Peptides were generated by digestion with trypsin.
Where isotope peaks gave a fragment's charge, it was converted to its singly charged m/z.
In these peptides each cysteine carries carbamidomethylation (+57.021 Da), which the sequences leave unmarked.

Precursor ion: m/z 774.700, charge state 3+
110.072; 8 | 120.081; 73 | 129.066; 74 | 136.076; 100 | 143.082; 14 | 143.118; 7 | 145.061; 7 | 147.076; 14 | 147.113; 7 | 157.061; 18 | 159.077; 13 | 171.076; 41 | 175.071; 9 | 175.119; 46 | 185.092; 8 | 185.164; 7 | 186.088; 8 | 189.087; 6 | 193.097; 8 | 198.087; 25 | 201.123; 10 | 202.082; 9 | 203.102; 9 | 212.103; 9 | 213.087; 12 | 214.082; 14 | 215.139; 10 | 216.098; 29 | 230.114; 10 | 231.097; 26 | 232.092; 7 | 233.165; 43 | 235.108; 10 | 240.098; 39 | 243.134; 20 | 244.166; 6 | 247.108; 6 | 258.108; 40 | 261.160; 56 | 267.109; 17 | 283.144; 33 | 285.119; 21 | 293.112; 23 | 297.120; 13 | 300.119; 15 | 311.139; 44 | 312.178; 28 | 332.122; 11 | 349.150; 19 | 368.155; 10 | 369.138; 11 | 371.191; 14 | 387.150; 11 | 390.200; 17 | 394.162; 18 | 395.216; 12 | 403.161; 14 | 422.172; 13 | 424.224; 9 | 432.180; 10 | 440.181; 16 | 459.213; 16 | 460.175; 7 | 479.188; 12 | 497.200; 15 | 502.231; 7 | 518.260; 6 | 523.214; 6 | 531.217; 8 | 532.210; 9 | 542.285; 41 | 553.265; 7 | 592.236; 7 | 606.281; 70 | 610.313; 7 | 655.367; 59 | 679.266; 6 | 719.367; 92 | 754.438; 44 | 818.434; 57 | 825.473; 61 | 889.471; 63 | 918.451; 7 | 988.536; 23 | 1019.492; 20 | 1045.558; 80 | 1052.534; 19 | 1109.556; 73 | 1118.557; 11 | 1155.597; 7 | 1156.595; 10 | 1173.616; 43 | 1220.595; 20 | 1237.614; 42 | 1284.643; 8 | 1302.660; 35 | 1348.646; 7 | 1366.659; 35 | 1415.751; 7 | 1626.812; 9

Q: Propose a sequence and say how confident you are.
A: GASSTEYFLEQGYAVIFM(+15.99)HR
How sure: 99%
Runners-up: -

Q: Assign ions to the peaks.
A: 110.07 immonium H; 120.08 immonium F; 129.07 b(2); 136.08 immonium Y; 147.08 internal-SS-28; 157.06 internal-SS-18; 159.08 internal-AS; 171.08 internal-ST-18; 175.07 internal-SS; 175.12 y(1); 186.09 internal-QG; 189.09 internal-ST; 198.09 b(3)-18; 203.10 internal-TE-28; 213.09 internal-TE-18; 215.14 internal-LE-28; 216.10 b(3); 230.11 internal-EQ-28; 231.10 internal-TE; 233.17 internal-FL-28; 235.11 internal-YA; 240.10 internal-EQ-18; 243.13 internal-LE; 258.11 internal-EQ; 261.16 internal-FL; 283.14 internal-YF-28; 285.12 b(4)-18; 293.11 internal-EY; 311.14 internal-YF; 312.18 y(2); 349.15 internal-QGY; 371.19 internal-LEQ; 390.20 internal-FLE; 394.16 internal-TEY; 395.22 y(3)-64; 422.17 internal-EYF-18; 424.22 internal-YFL; 440.18 internal-EYF; 459.21 y(3); 518.26 y(8)-17(2+); 542.29 y(4)-64; 553.27 internal-EYFL; 606.28 y(4); 655.37 y(5)-64; 719.37 y(5); 754.44 y(6)-64; 818.43 y(6); 825.47 y(7)-64; 889.47 y(7); 988.54 y(8)-64; 1045.56 y(9)-64; 1052.53 y(8); 1109.56 y(9); 1173.62 y(10)-64; 1220.60 y(10)-17; 1237.61 y(10); 1302.66 y(11)-64; 1348.65 y(11)-18; 1366.66 y(11); 1415.75 y(12)-64; 1626.81 y(13)

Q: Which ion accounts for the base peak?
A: m/z 136.076, ion immonium Y, the immonium ion of tyrosine.

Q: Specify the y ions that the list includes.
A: y1, y2, y3, y4, y5, y6, y7, y8, y9, y10, y11 and y13.

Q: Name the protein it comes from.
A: Phosphopantothenate--cysteine ligase (LOC118269761, A0A2H1WU78, Spodoptera frugiperda), residues 69 to 88.